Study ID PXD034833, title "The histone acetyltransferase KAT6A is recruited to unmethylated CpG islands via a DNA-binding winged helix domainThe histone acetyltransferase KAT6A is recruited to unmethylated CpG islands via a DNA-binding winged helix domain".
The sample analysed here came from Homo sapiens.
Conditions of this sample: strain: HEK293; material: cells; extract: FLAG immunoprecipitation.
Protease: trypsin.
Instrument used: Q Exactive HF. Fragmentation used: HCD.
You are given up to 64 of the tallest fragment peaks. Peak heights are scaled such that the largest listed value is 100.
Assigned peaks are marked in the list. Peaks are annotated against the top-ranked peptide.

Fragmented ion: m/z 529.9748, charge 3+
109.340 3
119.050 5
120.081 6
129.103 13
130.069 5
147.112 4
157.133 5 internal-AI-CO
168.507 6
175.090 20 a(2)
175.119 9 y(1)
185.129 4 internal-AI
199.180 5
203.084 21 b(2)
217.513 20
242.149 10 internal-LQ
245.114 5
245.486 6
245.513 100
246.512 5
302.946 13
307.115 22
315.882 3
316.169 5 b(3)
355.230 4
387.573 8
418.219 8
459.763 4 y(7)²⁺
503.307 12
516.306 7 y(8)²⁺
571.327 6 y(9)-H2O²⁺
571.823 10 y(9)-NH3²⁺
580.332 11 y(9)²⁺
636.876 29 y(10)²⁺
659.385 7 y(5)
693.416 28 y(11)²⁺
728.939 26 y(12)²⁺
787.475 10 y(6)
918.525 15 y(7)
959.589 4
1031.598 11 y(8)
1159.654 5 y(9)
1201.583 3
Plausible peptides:
#1 MAILQIMKELNKR	0.99
Error: +1.6 ppm
Bond coverage: 9 of 12
From protein: Transcription intermediary factor 1-beta (TRIM28, Q13263)
Organism: Homo sapiens
Measured neutral mass: 1586.903 Da